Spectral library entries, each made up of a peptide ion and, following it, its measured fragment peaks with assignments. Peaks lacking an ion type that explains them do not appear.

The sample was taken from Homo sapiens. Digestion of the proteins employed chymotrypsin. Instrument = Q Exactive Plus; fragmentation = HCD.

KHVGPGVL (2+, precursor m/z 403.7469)
110.071 / 44 = imm. H
132.102 / 100 = y1
212.103 / 6 = int GPG
213.160 / 11 = y2-H2O
231.170 / 8 = y2
254.150 / 7 = int VGP
260.155 / 7 = b5^2
266.161 / 16 = b2
288.666 / 11 = b6^2
311.170 / 29 = int VGPG
338.202 / 27 = b7^2
347.219 / 12 = b3-H2O
365.229 / 29 = b3
385.243 / 7 = y4
422.250 / 9 = b4
442.264 / 8 = y5
519.301 / 13 = b5
558.314 / 14 = b6-H2O
559.300 / 7 = b6-NH3
576.326 / 60 = b6
647.398 / 18 = a7
657.383 / 15 = b7-H2O
675.392 / 54 = b7
Posterior probability: 0.99

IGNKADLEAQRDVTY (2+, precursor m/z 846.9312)
136.076 / 30 = imm. Y
182.082 / 22 = y1
243.146 / 23 = int NK
285.157 / 20 = b3
396.225 / 15 = b4-NH3
413.252 / 25 = b4
466.273 / 18 = b5-H2O
484.288 / 45 = b5
599.320 / 36 = b6
647.327 / 38 = b12-H2O^2
653.330 / 20 = y5
656.333 / 52 = b12^2
704.856 / 32 = y12^2
705.869 / 72 = b13^2
712.402 / 13 = b7
747.395 / 13 = b14-H2O^2
756.392 / 55 = b14^2
761.878 / 22 = y13^2
781.378 / 22 = y6
790.388 / 21 = y14^2
790.891 / 32 = y14^2 13C
837.923 / 38 = parent-H2O^2
838.423 / 70 = parent-NH3^2
841.429 / 15 = b8
852.420 / 55 = y7
981.466 / 44 = y8
1094.549 / 51 = y9
1209.572 / 87 = y10
1280.608 / 100 = y11
Posterior probability: 0.99